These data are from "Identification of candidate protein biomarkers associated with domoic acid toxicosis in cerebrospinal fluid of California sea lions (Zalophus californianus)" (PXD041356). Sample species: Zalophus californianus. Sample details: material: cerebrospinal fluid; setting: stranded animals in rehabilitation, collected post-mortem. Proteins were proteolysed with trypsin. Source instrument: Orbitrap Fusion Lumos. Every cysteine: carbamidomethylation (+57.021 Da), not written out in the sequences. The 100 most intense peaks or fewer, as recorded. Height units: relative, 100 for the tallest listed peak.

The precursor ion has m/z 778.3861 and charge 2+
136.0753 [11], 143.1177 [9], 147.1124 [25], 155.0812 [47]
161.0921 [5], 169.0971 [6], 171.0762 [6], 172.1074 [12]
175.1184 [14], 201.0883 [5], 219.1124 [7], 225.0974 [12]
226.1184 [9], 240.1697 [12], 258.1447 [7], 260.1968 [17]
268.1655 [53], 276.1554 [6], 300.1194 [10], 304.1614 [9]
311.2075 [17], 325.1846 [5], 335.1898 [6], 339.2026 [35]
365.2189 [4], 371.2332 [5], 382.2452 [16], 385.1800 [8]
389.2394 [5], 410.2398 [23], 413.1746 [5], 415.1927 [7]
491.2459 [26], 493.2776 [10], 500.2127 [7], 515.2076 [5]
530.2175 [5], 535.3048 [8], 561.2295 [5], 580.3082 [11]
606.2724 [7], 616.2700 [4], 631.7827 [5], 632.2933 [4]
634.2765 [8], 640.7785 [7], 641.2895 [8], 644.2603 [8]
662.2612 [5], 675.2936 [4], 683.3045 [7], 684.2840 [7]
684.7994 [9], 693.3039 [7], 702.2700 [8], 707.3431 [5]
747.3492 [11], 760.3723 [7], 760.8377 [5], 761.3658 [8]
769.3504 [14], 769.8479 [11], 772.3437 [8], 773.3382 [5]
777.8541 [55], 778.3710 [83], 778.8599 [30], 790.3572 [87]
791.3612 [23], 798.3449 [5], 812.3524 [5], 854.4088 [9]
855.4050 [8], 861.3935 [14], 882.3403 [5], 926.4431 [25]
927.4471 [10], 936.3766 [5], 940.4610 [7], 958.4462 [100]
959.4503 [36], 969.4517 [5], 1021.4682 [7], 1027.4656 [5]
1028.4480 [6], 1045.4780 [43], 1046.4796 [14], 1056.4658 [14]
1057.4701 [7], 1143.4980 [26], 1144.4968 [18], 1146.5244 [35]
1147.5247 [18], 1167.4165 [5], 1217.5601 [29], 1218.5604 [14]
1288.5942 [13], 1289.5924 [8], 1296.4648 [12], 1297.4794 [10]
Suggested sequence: PGLAATSPAPSDSQEK (confidence 0.99)
Mods: none | Formula: C65H106N18O26 | Matched intensity: 54% | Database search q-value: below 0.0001 | Neutral mass: 1554.758 Da
Peak labels: 147.1124 [y1+], 155.0812 [b2+], 169.0971 [int(PA)], 240.1697 [a3+], 258.1447 [y2-H2O+], 268.1655 [b3+], 276.1554 [y2+], 300.1194 [int(PSD)], 311.2075 [a4+], 339.2026 [b4+], 382.2452 [a5+], 410.2398 [b5+], 491.2459 [y4+], 493.2776 [b6-H2O+], 515.2076 [int(PSDSQ)], 580.3082 [b7-H2O+], 606.2724 [y5+], 675.2936 [y6-H2O+], 693.3039 [y6+], 772.3437 [y7-H2O+], 790.3572 [y7+], 791.3612 [y7+ isotope], 861.3935 [y8+], 958.4462 [y9+], 959.4503 [y9+ isotope], 1027.4656 [y10-H2O+], 1028.4480 [y10-NH3+], 1045.4780 [y10+], 1046.4796 [y10+ isotope], 1146.5244 [y11+], 1147.5247 [y11+ isotope], 1217.5601 [y12+], 1218.5604 [y12+ isotope], 1288.5942 [y13+], 1289.5924 [y13+ isotope]